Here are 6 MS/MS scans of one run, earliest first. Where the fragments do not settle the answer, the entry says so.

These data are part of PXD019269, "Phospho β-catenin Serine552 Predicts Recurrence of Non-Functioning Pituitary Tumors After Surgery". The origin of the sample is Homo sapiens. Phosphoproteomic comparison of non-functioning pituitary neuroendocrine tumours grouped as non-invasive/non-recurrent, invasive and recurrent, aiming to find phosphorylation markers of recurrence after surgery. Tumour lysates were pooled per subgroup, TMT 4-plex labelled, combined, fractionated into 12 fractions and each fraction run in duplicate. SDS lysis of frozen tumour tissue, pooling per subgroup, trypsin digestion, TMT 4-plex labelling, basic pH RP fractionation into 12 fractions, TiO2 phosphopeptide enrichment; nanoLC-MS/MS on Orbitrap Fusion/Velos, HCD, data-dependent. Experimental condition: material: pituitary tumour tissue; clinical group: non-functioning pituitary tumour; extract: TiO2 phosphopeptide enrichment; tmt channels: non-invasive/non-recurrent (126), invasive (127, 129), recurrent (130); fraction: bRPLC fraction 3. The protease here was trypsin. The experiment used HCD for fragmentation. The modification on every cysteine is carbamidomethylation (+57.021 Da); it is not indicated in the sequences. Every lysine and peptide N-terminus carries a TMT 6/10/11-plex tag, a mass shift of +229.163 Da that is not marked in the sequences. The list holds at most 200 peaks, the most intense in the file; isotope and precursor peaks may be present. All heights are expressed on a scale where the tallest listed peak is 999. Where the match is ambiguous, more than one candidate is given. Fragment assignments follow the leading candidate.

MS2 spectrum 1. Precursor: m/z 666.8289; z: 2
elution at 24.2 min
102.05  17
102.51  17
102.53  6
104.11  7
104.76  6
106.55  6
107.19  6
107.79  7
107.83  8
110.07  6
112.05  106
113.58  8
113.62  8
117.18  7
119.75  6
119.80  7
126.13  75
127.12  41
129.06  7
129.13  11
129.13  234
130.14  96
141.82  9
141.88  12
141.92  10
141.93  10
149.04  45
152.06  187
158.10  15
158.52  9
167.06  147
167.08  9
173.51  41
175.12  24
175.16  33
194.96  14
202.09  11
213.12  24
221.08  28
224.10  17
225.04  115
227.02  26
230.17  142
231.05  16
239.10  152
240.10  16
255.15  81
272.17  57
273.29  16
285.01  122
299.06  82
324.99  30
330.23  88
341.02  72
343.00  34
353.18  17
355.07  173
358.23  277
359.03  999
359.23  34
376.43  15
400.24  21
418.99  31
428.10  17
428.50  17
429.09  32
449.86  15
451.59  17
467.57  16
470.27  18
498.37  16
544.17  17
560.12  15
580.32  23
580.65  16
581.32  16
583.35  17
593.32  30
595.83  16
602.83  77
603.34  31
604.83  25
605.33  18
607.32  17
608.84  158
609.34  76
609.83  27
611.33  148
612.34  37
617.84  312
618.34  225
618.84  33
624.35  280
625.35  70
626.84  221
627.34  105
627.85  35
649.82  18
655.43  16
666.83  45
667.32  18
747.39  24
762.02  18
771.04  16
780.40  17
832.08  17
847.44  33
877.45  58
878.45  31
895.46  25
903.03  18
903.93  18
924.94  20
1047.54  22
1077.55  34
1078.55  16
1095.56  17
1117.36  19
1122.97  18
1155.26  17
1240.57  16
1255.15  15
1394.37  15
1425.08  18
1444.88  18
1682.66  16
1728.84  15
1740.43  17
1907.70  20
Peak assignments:
- 617.84: p-H3PO4^2
- 624.35: y6
- 358.23: b1
- 129.13: reporter ion
- 618.34: p-H3PO4^2 M+1
- 611.33: b4-H3PO4
- 230.17: tag ion
- 130.14: reporter ion
- 330.23: a1
- 255.15: y2-NH3
- 126.13: reporter ion
- 625.35: y6 M+1
- 877.45: y9-H3PO4
- 272.17: y2
- 666.83: p^2
- 127.12: reporter ion
- 612.34: b4-H3PO4 M+1
- 359.23: b1 M+1
- 618.84: p-H3PO4^2 M+2
- 878.45: y9-H3PO4 M+1
- 175.12: y1
- 470.27: y4
- 607.32: y6-NH3
- 353.18: int PGPT
- 780.40: y8-H3PO4
- 129.13: reporter ion
Leading candidate: QPSS[Phospho]PGPTPR (medium, 75%) / QPS[Phospho]SPGPTPR (very low, 25%)

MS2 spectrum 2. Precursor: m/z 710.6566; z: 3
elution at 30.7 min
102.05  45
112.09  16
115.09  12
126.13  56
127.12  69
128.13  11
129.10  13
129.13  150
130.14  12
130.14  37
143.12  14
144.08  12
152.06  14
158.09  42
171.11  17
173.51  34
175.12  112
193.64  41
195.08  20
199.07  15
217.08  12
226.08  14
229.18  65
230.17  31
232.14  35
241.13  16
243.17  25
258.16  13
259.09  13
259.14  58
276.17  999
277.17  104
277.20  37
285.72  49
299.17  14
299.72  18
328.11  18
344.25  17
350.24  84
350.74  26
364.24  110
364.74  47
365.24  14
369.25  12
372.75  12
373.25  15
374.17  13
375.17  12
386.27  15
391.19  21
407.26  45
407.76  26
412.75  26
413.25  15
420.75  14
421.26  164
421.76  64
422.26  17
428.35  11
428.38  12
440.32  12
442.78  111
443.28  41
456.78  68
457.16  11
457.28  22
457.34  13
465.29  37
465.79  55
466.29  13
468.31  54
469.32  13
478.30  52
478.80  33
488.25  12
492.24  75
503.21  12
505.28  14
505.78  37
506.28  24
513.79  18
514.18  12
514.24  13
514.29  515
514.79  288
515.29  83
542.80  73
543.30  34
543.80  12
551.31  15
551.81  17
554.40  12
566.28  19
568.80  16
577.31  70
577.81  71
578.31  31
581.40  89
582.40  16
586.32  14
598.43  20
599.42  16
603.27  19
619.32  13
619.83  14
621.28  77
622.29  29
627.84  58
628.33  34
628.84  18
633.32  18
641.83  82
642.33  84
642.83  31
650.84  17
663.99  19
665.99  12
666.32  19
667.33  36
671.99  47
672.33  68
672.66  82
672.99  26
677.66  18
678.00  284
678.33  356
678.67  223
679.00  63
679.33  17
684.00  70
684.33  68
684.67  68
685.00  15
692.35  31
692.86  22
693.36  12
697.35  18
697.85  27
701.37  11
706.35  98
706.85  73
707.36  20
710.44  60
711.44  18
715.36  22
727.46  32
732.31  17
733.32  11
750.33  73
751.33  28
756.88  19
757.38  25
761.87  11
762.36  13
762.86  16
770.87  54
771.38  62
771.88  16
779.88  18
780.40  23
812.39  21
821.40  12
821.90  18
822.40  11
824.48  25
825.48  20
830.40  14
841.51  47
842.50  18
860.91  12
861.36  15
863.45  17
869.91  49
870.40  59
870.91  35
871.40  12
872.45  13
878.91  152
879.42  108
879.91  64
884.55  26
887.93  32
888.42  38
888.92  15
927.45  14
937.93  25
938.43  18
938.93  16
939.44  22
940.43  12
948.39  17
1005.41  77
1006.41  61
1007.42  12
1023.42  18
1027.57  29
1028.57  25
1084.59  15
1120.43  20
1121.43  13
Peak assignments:
- 276.17: y2
- 514.29: b7^2
- 678.33: p-H3PO4^3 M+1
- 514.79: b7^2 M+1
- 678.00: p-H3PO4^3
- 678.67: p-H3PO4^3 M+2
- 421.26: b5^2
- 878.91: b14-H3PO4^2
- 129.13: reporter ion
- 175.12: y1
- 364.24: b4^2
- 879.42: b14-H3PO4^2 M+1
- 277.17: y2 M+1
- 706.35: b11-H3PO4^2
- 581.40: b3-NH3
- 642.33: b10-H3PO4^2 M+1
- 515.29: b7^2 M+2
- 641.83: b10-H3PO4^2
- 1005.41: y9-H3PO4
- 621.28: y5
- 492.24: y4
- 542.80: b8^2
- 706.85: b11-H3PO4^2 M+1
- 750.33: y6
- 577.81: b9-H3PO4^2 M+1
- 577.31: b9-H3PO4^2
- 127.12: reporter ion
- 456.78: b6^2
- 879.91: b14-H3PO4^2 M+2
- 421.76: b5^2 M+1
- 679.00: p-H3PO4^3 M+3
- 771.38: b12-H3PO4^2 M+1
- 1006.41: y9-H3PO4 M+1
- 259.14: y2-NH3
- 126.13: reporter ion
- 770.87: b12-H3PO4^2
- 468.31: b2-NH3
- 364.74: b4^2 M+1
- 841.51: b5
- 102.05: imm. E
- 158.09: y1-NH3
- 193.64: b1^2
- 505.78: b7-NH3^2
- 130.14: reporter ion
- 543.30: b8^2 M+1
- 727.46: b4
- 578.31: b9-H3PO4^2 M+2
- 642.83: b10-H3PO4^2 M+2
- 230.17: tag ion
- 622.29: y5 M+1
- 1027.57: b7
- 751.33: y6 M+1
- 412.75: b5-NH3^2
- 824.48: b5-NH3
- 1028.57: b7 M+1
- 243.17: b2^2
- 506.28: b7-NH3^2 M+1
- 457.28: b6^2 M+1
- 391.19: y3
- 707.36: b11-H3PO4^2 M+2
- 1120.43: y10-H3PO4
- 825.48: b5-NH3 M+1
- 598.43: b3
- 603.27: y5-H2O
- 842.50: b5 M+1
- 299.72: b3^2
- 821.90: b13-H3PO4^2 M+1
- 948.39: y8-H3PO4
- 732.31: y6-H2O
- 422.26: b5^2 M+2
- 582.40: b3-NH3 M+1
- 771.88: b12-H3PO4^2 M+2
- 112.09: imm. R-NH3
- 199.07: int TD-H2O
- 386.27: b1
- 1084.59: b8
- 413.25: b5-NH3^2 M+1
- 861.36: y7-H2O
- 505.28: b7-H2O^2
- 365.24: b4^2 M+2
- 259.09: int EE
- 1121.43: y10-H3PO4 M+1
- 457.34: a2
- 374.17: y3-NH3
- 258.16: y2-H2O
- 469.32: b2-NH3 M+1
- 543.80: b8^2 M+2
- 821.40: b13-H3PO4^2
- 503.21: y9-H3PO4^2
- 1007.42: y9-H3PO4 M+2
- 130.14: reporter ion
- 217.08: int TD
- 822.40: b13-H3PO4^2 M+2
- 128.13: reporter ion
- 733.32: y6-H2O M+1
Leading candidate: RVIENADGS[Phospho]EEETDTR (high, 99%)

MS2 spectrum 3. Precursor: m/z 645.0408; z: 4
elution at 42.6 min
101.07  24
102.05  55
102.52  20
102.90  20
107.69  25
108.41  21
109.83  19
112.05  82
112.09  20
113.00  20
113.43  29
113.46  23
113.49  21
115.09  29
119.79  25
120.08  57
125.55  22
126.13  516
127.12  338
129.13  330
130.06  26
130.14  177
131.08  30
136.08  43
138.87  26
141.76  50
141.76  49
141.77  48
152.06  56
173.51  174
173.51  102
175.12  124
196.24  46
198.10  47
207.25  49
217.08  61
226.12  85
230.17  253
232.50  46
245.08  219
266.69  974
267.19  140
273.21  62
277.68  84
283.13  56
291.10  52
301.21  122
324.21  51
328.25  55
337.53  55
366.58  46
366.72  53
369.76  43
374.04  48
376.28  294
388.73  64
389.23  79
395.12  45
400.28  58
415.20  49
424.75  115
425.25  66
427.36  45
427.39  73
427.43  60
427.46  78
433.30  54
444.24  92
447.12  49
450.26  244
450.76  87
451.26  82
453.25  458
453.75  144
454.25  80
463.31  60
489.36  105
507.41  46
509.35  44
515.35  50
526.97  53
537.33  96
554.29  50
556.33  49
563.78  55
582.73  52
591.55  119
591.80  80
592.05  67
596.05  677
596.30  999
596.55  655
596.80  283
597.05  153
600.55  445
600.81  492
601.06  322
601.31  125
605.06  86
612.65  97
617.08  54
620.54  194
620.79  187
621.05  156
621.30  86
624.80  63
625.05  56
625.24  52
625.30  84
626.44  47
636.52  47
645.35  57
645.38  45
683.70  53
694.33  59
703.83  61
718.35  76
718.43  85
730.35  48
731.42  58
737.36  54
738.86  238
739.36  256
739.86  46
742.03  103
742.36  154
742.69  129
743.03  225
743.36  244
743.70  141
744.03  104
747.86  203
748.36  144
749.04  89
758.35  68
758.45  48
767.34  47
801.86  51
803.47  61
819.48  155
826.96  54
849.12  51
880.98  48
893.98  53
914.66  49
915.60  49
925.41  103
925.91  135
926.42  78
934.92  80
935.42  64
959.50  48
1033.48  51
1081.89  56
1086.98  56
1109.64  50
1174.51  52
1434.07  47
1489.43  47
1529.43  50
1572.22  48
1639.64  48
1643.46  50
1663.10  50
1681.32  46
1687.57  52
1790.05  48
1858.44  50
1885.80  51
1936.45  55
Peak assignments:
- 266.69: y2^2
- 126.13: reporter ion
- 453.25: y5^2
- 127.12: reporter ion
- 129.13: reporter ion
- 230.17: tag ion
- 620.54: p-H3PO4^4
- 620.79: p-H3PO4^4 M+1
- 130.14: reporter ion
- 621.05: p-H3PO4^4 M+2
- 453.75: y5^2 M+1
- 267.19: y2^2 M+1
- 175.12: y1
- 301.21: b1
- 424.75: b6-H3PO4^2
- 537.33: b3-NH3
- 444.24: y5-H2O^2
- 621.30: p-H3PO4^4 M+3
- 277.68: b3^2
- 454.25: y5^2 M+2
- 425.25: b6-H3PO4^2 M+1
- 388.73: y4^2
- 273.21: a1
- 102.05: imm. E
- 324.21: y3^2
- 515.35: y2-NH3
- 101.07: imm. Q
- 112.09: imm. R-NH3
Leading candidate: APRPQS[Phospho]EES[Phospho]WDEEDKR (high, 99%)
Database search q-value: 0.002

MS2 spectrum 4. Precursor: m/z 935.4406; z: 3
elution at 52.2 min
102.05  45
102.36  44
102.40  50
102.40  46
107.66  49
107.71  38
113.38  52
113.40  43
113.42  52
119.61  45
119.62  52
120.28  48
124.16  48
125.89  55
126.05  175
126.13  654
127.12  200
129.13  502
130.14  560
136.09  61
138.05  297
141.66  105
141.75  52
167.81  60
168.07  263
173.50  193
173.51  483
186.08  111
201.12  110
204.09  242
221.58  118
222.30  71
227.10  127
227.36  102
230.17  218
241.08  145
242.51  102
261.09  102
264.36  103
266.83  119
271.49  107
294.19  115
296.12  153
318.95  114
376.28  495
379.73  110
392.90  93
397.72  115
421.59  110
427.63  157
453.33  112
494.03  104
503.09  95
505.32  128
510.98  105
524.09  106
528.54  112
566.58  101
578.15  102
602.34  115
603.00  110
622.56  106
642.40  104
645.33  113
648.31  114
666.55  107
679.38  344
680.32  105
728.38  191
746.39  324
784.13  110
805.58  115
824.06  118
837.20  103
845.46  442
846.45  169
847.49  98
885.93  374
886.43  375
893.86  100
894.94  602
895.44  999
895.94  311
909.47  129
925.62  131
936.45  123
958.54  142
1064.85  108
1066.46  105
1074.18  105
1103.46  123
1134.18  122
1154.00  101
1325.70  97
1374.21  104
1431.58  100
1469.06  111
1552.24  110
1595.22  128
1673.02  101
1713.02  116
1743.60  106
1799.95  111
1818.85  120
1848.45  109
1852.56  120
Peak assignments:
- 126.13: reporter ion
- 130.14: reporter ion
- 129.13: reporter ion
- 376.28: y1
- 845.46: b7
- 679.38: y4
- 746.39: b6
- 230.17: tag ion
- 127.12: reporter ion
- 728.38: b6-H2O
- 846.45: b7 M+1
- 958.54: b8
- 909.47: y6
- 505.32: y2
- 645.33: b5
- 102.05: imm. E
Leading candidate: AAGDTTVIENSDVS[Phospho]PETESSEK (medium, 75%) / AAGDTTVIENS[Phospho]DVSPETESSEK (very low, 15%)

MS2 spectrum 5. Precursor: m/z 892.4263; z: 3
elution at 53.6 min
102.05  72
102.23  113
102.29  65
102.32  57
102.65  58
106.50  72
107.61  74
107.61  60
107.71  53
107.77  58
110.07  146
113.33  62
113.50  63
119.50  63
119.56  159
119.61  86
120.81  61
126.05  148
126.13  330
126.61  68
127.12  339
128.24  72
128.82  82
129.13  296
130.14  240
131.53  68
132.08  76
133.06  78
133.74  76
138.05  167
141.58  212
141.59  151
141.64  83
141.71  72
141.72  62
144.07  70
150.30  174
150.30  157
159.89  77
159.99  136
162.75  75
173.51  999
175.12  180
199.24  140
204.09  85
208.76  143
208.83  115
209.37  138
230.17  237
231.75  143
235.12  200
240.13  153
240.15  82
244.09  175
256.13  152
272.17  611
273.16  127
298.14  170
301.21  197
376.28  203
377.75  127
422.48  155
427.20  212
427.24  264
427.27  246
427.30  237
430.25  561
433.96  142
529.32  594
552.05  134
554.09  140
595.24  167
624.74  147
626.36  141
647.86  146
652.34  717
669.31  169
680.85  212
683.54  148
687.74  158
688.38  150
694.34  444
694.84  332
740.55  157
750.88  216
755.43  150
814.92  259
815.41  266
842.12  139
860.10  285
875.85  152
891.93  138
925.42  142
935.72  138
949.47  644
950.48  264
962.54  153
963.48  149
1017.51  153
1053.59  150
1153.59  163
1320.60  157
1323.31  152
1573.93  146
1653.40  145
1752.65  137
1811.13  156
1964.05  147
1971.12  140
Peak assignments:
- 652.34: y6
- 949.47: y9
- 272.17: y2
- 529.32: b3
- 430.25: b2
- 694.34: b13-H3PO4^2
- 127.12: reporter ion
- 694.84: b13-H3PO4^2 M+1
- 126.13: reporter ion
- 129.13: reporter ion
- 815.41: b15-H3PO4^2 M+1
- 950.48: y9 M+1
- 814.92: b15-H3PO4^2
- 130.14: reporter ion
- 230.17: tag ion
- 750.88: b14-H3PO4^2
- 301.21: b1
- 175.12: y1
- 298.14: int PAE
- 963.48: b18-H3PO4^2
- 110.07: imm. H
- 102.05: imm. E
Leading candidate: AEVPGATGGDS[Phospho]PHLQPAEPPGEPR (low, 45%) / AEVPGAT[Phospho]GGDSPHLQPAEPPGEPR (low, 40%)

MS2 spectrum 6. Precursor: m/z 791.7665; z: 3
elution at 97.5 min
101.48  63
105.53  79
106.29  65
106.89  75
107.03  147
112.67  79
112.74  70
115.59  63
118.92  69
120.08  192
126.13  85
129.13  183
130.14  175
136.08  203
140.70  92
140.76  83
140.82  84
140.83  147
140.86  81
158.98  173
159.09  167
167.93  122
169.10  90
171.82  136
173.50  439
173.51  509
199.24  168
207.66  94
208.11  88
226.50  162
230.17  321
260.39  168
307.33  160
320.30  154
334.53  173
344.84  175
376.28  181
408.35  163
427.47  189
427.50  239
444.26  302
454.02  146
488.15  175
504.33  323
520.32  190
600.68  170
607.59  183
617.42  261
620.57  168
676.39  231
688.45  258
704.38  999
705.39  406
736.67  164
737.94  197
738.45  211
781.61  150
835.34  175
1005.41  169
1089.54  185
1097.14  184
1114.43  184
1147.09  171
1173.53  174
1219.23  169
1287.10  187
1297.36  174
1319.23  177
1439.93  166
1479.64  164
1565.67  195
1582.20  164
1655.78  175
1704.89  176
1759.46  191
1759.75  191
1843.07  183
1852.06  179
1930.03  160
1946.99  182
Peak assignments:
- 704.38: b4
- 705.39: b4 M+1
- 504.33: y2
- 230.17: tag ion
- 444.26: b2
- 617.42: y3
- 688.45: y4
- 676.39: a4
- 738.45: y12-H3PO4^2 M+1
- 136.08: imm. Y
- 737.94: y12-H3PO4^2
- 129.13: reporter ion
- 376.28: y1
- 130.14: reporter ion
- 1930.03: y15
- 126.13: reporter ion
Leading candidate: DVPYPPPLS[Phospho]PAIEAIQK (fairly high, 90%)
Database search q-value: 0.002